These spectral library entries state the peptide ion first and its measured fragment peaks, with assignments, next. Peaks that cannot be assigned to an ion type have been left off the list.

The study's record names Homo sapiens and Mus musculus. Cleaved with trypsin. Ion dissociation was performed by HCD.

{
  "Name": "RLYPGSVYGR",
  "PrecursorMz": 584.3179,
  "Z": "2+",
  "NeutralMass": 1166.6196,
  "productMz": [575.803, 136.075, 175.119, 1011.519, 735.379, 773.434, 898.439, 575.317, 157.109, 993.523, 112.087, 936.498, 745.433, 215.114, 158.092, 378.178, 674.359, 433.256, 253.166],
  "y": [100.0, 68.8, 35.0, 34.1, 27.1, 24.2, 21.9, 18.5, 17.4, 15.0, 13.4, 12.2, 12.0, 11.9, 11.5, 10.2, 9.8, 8.9, 7.5],
  "ion": ["precursor-NH3++", "imm(Y)", "y1", "y9", "y7", "b7", "y8", "precursor-H2O++", "y1-H2O", "b9", "imm(R-NH3)", "b8", "a7", "y2-NH3", "y1-NH3", "y3-NH3", "b6", "b3", "b2-NH3"]
}
Posterior probability: 0.99

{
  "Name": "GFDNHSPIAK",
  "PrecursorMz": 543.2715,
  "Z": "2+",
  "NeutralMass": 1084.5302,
  "productMz": [147.112, 129.102, 110.071, 177.102, 120.080, 130.086, 218.150, 868.388, 881.443, 658.260, 515.313, 200.140, 428.287, 534.762, 534.267, 641.236, 571.223, 201.123, 205.096, 441.228, 383.712, 840.400, 939.438],
  "y": [100.0, 97.2, 61.9, 58.7, 52.8, 49.8, 44.0, 34.0, 24.2, 23.1, 20.9, 20.3, 20.0, 17.5, 16.9, 16.2, 13.7, 13.5, 12.2, 9.9, 9.8, 9.7, 8.4],
  "ion": ["y1", "y1-H2O", "imm(H)", "a2", "imm(F)", "y1-NH3", "y2", "b8", "y8", "b6", "y5", "y2-H2O", "y4", "precursor-NH3++", "precursor-H2O++", "b6-NH3", "b5", "y2-NH3", "b2", "y8++", "y7++", "a8", "b9"]
}
Posterior probability: 0.99

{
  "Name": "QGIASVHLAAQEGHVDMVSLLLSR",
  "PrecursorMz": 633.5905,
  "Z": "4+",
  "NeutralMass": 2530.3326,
  "productMz": [110.071, 688.438, 798.893, 1033.569, 488.320, 863.450, 629.337, 375.235, 629.089, 338.182, 919.996, 1132.640, 827.933, 659.345, 601.404, 282.145, 175.119, 918.545, 745.061, 262.152, 988.521, 957.464, 913.946, 186.088, 538.298, 676.342, 691.849, 622.820, 792.405, 721.389, 394.726, 173.129, 353.182, 201.124, 798.397, 168.078, 675.356],
  "y": [100.0, 78.6, 77.3, 64.2, 61.1, 60.1, 54.6, 48.1, 47.2, 44.3, 35.9, 28.8, 28.6, 26.8, 25.9, 23.1, 22.5, 21.4, 19.3, 18.2, 17.6, 15.6, 15.6, 14.6, 14.1, 13.6, 13.4, 12.9, 12.7, 12.2, 12.0, 11.5, 10.5, 10.3, 10.1, 10.0, 9.8],
  "ion": ["imm(H)", "y6", "b16-NH3++", "y9", "y4", "y16++", "precursor-NH3++++", "y3", "precursor-H2O++++", "b7-H2O++", "y17++", "y10", "y15++", "y18+++", "y5", "b3-NH3", "y1", "y8", "y21+++", "y2", "y18++", "b19-NH3++", "b18-NH3++", "b2", "b6-H2O", "b7-NH3", "b14-NH3++", "b13-H2O++", "y14++", "y20+++", "b8-H2O++", "int. SL-CO", "b4-NH3", "int. SL", "b16-H2O++", "b2-H2O", "b7-H2O"]
}
Posterior probability: 0.99

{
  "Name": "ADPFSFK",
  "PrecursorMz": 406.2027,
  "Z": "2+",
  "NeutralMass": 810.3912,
  "productMz": [313.171, 625.333, 159.076, 528.282, 120.081, 187.071, 147.113, 381.212, 129.102, 332.159, 217.133, 130.086, 245.128, 294.182, 607.326, 314.150, 235.109, 479.227, 304.164, 207.113],
  "y": [100.0, 67.0, 52.0, 51.3, 44.1, 38.7, 37.0, 35.5, 26.1, 24.0, 20.3, 15.3, 14.3, 12.6, 7.0, 6.8, 5.9, 5.6, 4.4, 4.2],
  "ion": ["y5++", "y5", "a2", "y4", "imm(F)", "b2", "y1", "y3", "y1-H2O", "int. PFS", "int. PF-CO", "y1-NH3", "int. PF", "y2", "y5-H2O", "int. PFS-H2O", "int. FS", "int. PFSF", "y5-H2O++", "int. FS-CO"]
}
Posterior probability: 0.99